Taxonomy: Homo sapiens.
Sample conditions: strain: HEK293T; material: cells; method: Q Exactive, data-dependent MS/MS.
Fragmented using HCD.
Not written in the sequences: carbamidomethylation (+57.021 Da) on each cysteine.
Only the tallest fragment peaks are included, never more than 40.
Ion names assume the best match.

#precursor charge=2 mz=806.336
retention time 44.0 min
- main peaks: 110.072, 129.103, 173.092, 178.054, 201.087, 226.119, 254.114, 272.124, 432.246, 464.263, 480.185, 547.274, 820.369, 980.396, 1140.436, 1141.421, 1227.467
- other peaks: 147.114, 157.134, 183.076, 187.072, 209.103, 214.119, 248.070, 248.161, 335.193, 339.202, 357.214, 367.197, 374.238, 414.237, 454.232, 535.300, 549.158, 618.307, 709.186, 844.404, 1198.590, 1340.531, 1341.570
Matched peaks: 129.103 (y1-H2O), 147.114 (y1), 173.092 (a2), 183.076 (b2-H2O), 187.072 (internal DA), 201.087 (b2), 248.070 (internal SC), 248.161 (y2), 254.114 (b3-H2O), 272.124 (b3), 335.193 (y3), 367.197 (b4-H2O), 414.237 (y4-H2O), 432.246 (y4), 454.232 (b5-H2O), 547.274 (y5), 618.307 (y6), 820.369 (y8), 980.396 (y9), 1140.436 (y10), 1227.467 (y11), 1340.531 (y12)
Suggested sequence: EAALSCCSDADPSTK (confidence 0.99)
Molecular formula: C62H102N18O28S2; Calculated mass: 1610.6552 Da; Explained intensity: 72%; Protein match: Lactoylglutathione lyase (GLO1, Q04760); Measured neutral mass: 1610.657 Da